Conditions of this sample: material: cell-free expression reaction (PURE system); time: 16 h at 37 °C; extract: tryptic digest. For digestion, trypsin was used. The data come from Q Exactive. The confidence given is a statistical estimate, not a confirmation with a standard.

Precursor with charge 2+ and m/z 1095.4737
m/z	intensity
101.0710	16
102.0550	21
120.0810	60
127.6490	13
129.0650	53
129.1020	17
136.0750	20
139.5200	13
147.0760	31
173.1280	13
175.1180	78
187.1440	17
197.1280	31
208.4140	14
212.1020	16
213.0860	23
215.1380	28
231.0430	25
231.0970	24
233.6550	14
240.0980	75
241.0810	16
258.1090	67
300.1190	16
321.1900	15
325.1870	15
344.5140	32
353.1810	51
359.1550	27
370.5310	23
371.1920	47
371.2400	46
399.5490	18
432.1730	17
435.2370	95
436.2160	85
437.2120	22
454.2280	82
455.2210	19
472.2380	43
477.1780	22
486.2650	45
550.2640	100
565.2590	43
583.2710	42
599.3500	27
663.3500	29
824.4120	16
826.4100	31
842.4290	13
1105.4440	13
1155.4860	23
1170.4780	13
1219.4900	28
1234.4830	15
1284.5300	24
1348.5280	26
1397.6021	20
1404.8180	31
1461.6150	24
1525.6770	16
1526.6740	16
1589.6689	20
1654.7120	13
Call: EQLTEQLNC(+305.07)YLDLM(+15.99)R
P(correct): 90%
Lower-ranked matches: none
Theoretical neutral mass: 2188.9439 Da
Protein: Glycerol-3-phosphate acyltransferase (plsB, P58130)
Position in protein: 543-557
Observed mass: 2188.933 Da
Interpreted peaks:
101.0710,immonium Q
102.0550,a1
136.0750,immonium Y
175.1180,y1
187.1440,internal LT-CO
197.1280,internal LT-H2O
213.0860,internal TE-H2O
215.1380,internal LT
231.0970,internal TE
240.0980,b2-H2O
241.0810,b2-NH3
258.1090,b2
353.1810,b3-H2O
359.1550,internal TEQ
371.1920,b3
371.2400,y3-CH4SO
435.2370,y3
454.2280,b4-H2O
472.2380,b4
486.2650,y4-CH4SO
550.2640,y4
583.2710,b5-H2O
599.3500,y5-CH4SO
663.3500,y5
824.4120,b7-H2O
826.4100,y6
842.4290,b7
1234.4830,y7
1284.5300,y8-CH4SO
1348.5280,y8
1461.6150,y9
1525.6770,y10-CH4SO
1526.6740,y10-CH4SO isotope
1589.6689,y10
1654.7120,y11-CH4SO